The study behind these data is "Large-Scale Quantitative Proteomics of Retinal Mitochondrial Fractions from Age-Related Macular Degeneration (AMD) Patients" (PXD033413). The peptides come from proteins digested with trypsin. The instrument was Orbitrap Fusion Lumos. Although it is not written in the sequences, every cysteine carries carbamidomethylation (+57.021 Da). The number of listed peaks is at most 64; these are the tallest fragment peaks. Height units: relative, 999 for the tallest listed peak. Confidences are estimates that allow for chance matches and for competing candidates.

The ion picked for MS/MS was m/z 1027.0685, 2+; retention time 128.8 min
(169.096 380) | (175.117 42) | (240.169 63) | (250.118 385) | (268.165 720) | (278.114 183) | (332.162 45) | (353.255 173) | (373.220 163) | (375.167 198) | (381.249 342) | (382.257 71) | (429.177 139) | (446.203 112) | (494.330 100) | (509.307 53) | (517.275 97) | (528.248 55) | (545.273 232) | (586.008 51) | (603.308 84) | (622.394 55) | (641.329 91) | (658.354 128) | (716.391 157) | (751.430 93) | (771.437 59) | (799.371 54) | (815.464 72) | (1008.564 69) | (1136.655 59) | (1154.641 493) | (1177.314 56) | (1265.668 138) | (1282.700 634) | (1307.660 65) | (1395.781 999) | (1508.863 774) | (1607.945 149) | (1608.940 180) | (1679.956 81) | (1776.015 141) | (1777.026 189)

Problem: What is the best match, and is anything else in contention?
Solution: NYPAVIIQEPLVLTEPTR [secure, 99%]

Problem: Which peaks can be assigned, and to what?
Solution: y12 1395.781 | y13 1508.863 | internal PAV 268.165 | y11 1282.700 | y10 1154.641 | a2 250.118 | internal PA 169.096 | internal PAVI 381.249 | b5 545.273 | b3 375.167 | y16 iso1 1777.026 | b2 278.114 | y14 iso1 1608.940 | y3 373.220 | y6 716.391 | y14 1607.945 | y16 1776.015 | b4-NH3 429.177 | y11-NH3 1265.668 | b6 658.354 | b4 446.203 | internal PAVII 494.330 | a5 517.275 | b6-NH3 641.329 | y5 603.308 | y7 815.464 | y9-NH3 1008.564 | b7 771.437 | internal PAVIIQ 622.394 | b5-NH3 528.248 | internal YPA 332.162 | y1 175.117

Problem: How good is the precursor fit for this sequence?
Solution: Calculated m/z 1027.0700 implies an error of -1.5 ppm.

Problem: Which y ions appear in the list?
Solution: y1, y3, y5, y6, y7, y10, y11, y12, y13, y14 and y16.

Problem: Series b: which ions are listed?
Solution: b2, b3, b4, b5, b6 and b7.